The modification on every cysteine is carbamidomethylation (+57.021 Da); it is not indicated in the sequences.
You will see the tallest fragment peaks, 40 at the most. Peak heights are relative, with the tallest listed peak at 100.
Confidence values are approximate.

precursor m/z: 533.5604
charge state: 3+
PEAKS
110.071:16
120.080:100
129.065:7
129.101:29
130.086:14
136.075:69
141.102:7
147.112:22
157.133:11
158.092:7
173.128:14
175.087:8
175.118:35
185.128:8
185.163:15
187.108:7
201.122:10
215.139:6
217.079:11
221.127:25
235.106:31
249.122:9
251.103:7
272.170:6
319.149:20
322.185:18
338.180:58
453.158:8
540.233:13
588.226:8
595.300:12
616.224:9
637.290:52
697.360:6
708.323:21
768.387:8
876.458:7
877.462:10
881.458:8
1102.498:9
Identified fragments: 175.118 y1; 338.180 y2; 540.233 y4; 637.290 y5; 319.149 y5 2+; 708.323 y6; 251.103 b2; 453.158 b4; 616.224 b5; 158.092 y1-NH3; 588.226 a5; 120.080 imm. F; 136.075 imm. Y
Top candidate: YSSDYFQAPSDYR
Reliability: 90%
PTMs: none; Chemical formula: C72H95N17O25; Monoisotopic mass: 1597.6685 Da; Error: -5.7 ppm; Explained intensity: 55%; Protein: Galectin-3-binding protein (LGALS3BP, Q08380); Residues: 442-454; Measured neutral mass: 1597.659 Da

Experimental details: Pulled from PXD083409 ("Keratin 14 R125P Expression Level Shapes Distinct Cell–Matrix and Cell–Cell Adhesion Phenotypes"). The sample material stems from Homo sapiens. The sample: material: integrin adhesion complexes from keratinocytes; time: 72 h culture; extract: DTBP-crosslinked integrin adhesion complex isolation, in-gel trypsin digestion. Digested with trypsin. Acquisition instrument: Q Exactive HF.